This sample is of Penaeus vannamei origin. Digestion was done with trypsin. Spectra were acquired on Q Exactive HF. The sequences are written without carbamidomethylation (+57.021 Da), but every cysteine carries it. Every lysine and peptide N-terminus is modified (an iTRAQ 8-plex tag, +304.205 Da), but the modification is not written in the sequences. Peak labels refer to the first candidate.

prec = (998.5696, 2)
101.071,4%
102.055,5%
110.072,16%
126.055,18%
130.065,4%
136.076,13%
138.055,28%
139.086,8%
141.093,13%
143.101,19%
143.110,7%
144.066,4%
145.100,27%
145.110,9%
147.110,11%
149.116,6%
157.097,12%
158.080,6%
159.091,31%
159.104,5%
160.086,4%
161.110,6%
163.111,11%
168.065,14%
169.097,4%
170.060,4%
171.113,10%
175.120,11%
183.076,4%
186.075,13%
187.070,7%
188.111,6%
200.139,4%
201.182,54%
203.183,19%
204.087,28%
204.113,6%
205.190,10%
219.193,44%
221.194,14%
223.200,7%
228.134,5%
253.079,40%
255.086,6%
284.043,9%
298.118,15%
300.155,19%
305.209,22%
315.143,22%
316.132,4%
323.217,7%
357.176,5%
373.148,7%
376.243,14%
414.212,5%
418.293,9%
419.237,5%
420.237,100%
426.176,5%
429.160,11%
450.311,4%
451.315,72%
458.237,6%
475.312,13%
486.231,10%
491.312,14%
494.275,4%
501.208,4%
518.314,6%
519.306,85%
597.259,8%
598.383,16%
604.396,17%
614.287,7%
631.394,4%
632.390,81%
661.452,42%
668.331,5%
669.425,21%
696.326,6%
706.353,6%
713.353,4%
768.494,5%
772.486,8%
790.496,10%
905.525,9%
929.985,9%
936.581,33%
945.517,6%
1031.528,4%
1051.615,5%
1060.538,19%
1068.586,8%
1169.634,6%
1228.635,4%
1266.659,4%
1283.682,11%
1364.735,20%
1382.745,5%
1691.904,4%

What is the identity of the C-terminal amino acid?
K (lysine).

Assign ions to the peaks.
y1 +K (451.315), y2 +F (598.383), y3 +A (669.425), y4 +V (768.494), y6 +PA (936.581), y7 +D (1051.615), y10 +PTD (1364.735), b1 +D (420.237), b2 +V (519.306), b3 +I (632.390), b6 +PTD (945.517), b7 +D (1060.538), b9 +PA (1228.635), a2 (491.312), a3 (604.396), int PTDD (429.160)

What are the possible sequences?
DVIPTDDPAVAFK, 0.99

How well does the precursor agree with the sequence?
m/z calculated: 998.5642. Resulting error: +5.4 ppm.

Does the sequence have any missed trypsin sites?
Zero.

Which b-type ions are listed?
b1, b2, b3, b6, b7 and b9.

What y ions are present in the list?
y1, y2, y3, y4, y6, y7 and y10.